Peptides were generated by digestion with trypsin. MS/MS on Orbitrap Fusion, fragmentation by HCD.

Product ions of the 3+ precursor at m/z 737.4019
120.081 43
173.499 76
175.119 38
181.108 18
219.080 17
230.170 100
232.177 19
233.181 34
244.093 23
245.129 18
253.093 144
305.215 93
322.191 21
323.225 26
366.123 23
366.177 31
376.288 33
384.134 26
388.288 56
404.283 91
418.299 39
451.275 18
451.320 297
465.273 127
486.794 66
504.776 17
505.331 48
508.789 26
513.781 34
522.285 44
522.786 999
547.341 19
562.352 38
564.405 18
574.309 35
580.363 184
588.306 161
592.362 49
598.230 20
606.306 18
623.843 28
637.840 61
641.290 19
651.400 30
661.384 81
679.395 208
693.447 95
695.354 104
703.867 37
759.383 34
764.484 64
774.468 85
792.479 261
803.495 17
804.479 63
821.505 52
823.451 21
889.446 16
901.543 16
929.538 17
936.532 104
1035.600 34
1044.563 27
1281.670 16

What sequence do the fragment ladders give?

Precursor m/z 737.4019, charge 3+, neutral mass 2209.184 Da.

y-ion series, C-terminus onward, starting at 19.018 (water plus a proton):
y1 451.320: +432.302 = K(+304.21)
y2 580.363: +129.043 = E
y3 693.447: +113.084 = L/I
y4 821.505: +128.058 = Q
y5 936.532: +115.027 = D
y6 1035.600: +99.068 = V
y8 1281.670: +246.070 = a gap, perhaps D + M
Delta (MH+ - last y): 928.52 = an open gap

Stepping through the b ions from the N-terminus, beginning from a proton (1.007):
b1 404.283: +403.276 = V with the terminal +304.21
b2 505.331: +101.048 = T
b3 592.362: +87.031 = S
b4 679.395: +87.033 = S
b5 792.479: +113.084 = L/I
b6 929.538: +137.059 = H
b7 1044.563: +115.025 = D

From b 1044.563, y 1035.600 and the neutral mass: 131.04 = M

The matching sequence is (+304.21)-VTSSLHDMVDQLEK(+304.21), which has a calculated mass of 2209.191 Da. The ladders do not distinguish L from I.

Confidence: 0.99
Interpreted peaks: 244.093 [int. DQ], 253.093 [int. HD], 305.215 [tag ion], 366.177 [int. LHD], 376.288 [a1], 384.134 [int. HDM], 404.283 [b1], 451.320 [y1], 465.273 [b6^2], 505.331 [b2], 513.781 [b7-H2O^2], 522.786 [b7^2], 562.352 [y2-H2O], 580.363 [y2], 588.306 [b8^2], 592.362 [b3], 637.840 [b9^2], 651.400 [a4], 661.384 [b4-H2O], 679.395 [b4], 693.447 [y3], 695.354 [b10^2], 759.383 [b11^2], 764.484 [a5], 774.468 [b5-H2O], 792.479 [b5], 803.495 [y4-H2O], 804.479 [y4-NH3], 821.505 [y4], 901.543 [a6], 929.538 [b6], 936.532 [y5], 1035.600 [y6], 1044.563 [b7], 1281.670 [y8]